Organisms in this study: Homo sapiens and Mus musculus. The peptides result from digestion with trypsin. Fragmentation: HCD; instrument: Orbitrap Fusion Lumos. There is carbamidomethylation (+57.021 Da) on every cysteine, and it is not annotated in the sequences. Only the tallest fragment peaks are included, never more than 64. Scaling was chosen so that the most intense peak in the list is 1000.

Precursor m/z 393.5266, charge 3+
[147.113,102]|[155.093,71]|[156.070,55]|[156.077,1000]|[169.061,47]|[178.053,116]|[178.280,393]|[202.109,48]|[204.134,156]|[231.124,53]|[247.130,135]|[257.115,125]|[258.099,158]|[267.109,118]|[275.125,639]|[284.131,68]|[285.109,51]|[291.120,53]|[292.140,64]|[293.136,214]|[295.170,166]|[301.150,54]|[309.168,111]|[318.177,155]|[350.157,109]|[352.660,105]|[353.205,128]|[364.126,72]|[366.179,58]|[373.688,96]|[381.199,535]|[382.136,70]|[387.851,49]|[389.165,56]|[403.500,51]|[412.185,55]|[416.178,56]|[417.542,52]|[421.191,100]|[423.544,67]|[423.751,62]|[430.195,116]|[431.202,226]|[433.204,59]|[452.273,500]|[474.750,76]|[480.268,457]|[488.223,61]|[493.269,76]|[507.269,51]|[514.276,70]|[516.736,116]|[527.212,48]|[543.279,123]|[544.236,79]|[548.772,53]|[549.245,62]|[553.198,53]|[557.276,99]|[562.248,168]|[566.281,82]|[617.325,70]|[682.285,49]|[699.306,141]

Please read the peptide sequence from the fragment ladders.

The 3+ precursor ion, m/z 393.5266, has neutral mass 1177.558 Da.

y series, read from the C-terminus, starting from water plus a proton (19.018):
y1 147.113: +128.095 = K
y2 204.134: +57.021 = G
y3 318.177: +114.043 = N
y4 433.204: +115.027 = D
y5 562.248: +129.044 = E
y6 699.306: +137.058 = H
How far from the last y ion to MH+? 479.26 = a gap (residues unknown)

Start at 1.007 (a proton) and follow the b series from the N-terminus:
b? 381.199: +380.192 = a gap (residues unknown)
b? 480.268: +99.069 = V
b? 617.325: +137.057 = H

Result: [380.192 Da]VHEDNGK, incomplete where a mass is shown.

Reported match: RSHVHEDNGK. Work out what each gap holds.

RSH accounts for the 380.192 gap (calc. 380.192).
Its calculated mass is 1177.559 Da, and the precursor gives 1177.558.

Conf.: 99%
Fragment annotation: 381.199 [b3]; 452.273 [a4]; 480.268 [b4]; 431.202 [b7²⁺]; 562.248 [y5]; 204.134 [y2]; 318.177 [y3]; 699.306 [y6]; 353.205 [a3]; 516.736 [b9²⁺]; 309.168 [b5²⁺]; 350.157 [y6²⁺]; 147.113 [y1]; 373.688 [b6²⁺]; 544.236 [y5-H2O]; 364.126 [int HED-H2O]; 382.136 [int HED]; 617.325 [b5]; 488.223 [b8²⁺]; 433.204 [y4]; 366.179 [int VHE]; 416.178 [y4-NH3]; 301.150 [y3-NH3]; 682.285 [y6-NH3]; 387.851 [p-NH3³⁺]